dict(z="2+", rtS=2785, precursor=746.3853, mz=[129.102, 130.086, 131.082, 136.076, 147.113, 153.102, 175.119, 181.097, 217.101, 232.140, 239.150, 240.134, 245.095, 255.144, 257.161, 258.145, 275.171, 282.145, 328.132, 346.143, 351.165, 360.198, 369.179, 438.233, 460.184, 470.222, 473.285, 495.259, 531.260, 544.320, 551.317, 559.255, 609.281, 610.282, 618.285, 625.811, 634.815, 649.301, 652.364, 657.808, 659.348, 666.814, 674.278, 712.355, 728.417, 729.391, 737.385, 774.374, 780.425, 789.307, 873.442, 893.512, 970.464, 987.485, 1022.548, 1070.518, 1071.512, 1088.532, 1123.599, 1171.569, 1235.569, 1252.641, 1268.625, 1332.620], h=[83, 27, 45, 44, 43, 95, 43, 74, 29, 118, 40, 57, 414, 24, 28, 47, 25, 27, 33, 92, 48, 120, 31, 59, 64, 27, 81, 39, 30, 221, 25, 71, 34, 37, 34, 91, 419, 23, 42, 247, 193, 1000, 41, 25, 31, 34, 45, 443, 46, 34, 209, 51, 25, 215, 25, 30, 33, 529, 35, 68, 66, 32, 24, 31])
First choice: (-17.03)-QKETELQTLYQK - 0.90
Molecular formula: C66H106N16O23 | Calculated monoisotopic mass: 1490.7617 Da | Order not shown by the fragments: Q1-K2
Peak assignments: 129.102 (y1-H2O), 130.086 (y1-NH3), 136.076 (imm(Y)), 147.113 (y1), 240.134 (b2), 257.161 (y2-H2O), 258.145 (y2-NH3), 275.171 (y2), 351.165 (b3-H2O), 369.179 (b3), 438.233 (y3), 470.222 (b4), 551.317 (y4), 652.364 (y5), 712.355 (b6), 737.385 (parent-H2O²⁺), 780.425 (y6), 893.512 (y7), 1022.548 (y8), 1123.599 (y9), 1252.641 (y10)
Likely also present: SAPM(+15.99)TNVDDALQGR, charge 2, m/z 745.85; its peaks: 175.119 (y1), 232.140 (y2), 360.198 (y3), 473.285 (y4), 544.320 (y5), 659.348 (y6), 774.374 (y7), 873.442 (y8), 987.485 (y9), 1088.532 (y10), 1235.569 (y11), 1332.620 (y12)

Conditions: Sample species: Segatella baroniae B14. Conditions of this sample: strain: B14; material: cells; medium: M2-B. Cleaved with trypsin. The mass spectrometer used was Q Exactive HF, with HCD as the fragmentation method.